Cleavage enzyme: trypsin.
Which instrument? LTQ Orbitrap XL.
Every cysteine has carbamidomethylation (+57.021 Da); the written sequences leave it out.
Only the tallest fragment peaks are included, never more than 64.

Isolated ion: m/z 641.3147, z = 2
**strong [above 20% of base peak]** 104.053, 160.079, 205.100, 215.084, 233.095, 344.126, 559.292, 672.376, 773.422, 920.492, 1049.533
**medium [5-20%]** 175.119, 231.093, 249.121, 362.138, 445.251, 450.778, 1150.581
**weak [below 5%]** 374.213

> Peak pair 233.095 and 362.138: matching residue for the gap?
The spacing comes out at 129.043. That corresponds to glutamate (E), residue mass 129.043.

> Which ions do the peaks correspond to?
| m/z | ion |
|---|---|
| 175.119 | y1+ |
| 374.213 | y3+ |
| 445.251 | y4+ |
| 559.292 | y5+ |
| 672.376 | y6+ |
| 773.422 | y7+ |
| 920.492 | y8+ |
| 1049.533 | y9+ |
| 1150.581 | y10+ |
| 233.095 | b2+ |
| 362.138 | b3+ |
| 215.084 | b2-H2O+ |
| 344.126 | b3-H2O+ |
| 205.100 | a2+ |
| 249.121 | internal-FT |
| 104.053 | Imm-M |

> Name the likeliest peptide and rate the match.
MTEFTLNAQAR [0.99]

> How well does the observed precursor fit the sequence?
Since the calculated m/z is 641.3164, the error works out to -2.7 ppm.

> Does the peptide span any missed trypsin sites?
Missed cleavages: none.

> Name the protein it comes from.
Large ribosomal subunit protein bL25 (rplY, Q88PX7), residues 1 to 11.